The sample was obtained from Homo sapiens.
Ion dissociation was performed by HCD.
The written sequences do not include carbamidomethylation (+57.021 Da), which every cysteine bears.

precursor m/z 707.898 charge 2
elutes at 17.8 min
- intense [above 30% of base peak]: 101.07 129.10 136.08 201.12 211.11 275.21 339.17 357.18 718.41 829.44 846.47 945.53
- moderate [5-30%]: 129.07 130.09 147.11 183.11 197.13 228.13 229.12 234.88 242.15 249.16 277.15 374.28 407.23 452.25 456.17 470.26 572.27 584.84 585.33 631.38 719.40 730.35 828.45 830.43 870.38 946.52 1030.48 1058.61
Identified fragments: 339.17: b3-H2O, 357.18: b3, 101.07: imm Q, 201.12: a2, 945.53: y9, 129.10: y1-H2O, 829.44: y8-NH3, 718.41: y7, 211.11: b2-H2O, 846.47: y8, 275.21: y2, 452.25: b4-H2O, 1058.61: y10, 470.26: b4, 147.11: y1, 228.13: internal VQ, 631.38: y6, 229.12: b2, 584.84: y11-H2O++, 585.33: y11-NH3++, 828.45: y8-H2O, 374.28: y3, 242.15: internal QL, 129.07: internal GA, 130.09: y1-NH3
Putative peptide: Q[+0.9840]VQLVQSGAEVKK [0.90]; alternatively QVQ[+0.9840]LVQSGAEVKK [0.10]
Mods: deamidation on Q1 | Theoretical neutral mass: 1413.7827 Da | Cleavages seen: 9 of 12 | Observed mass: 1413.781 Da | Order not fixed by the main ion series: Q1-V2, G8-E10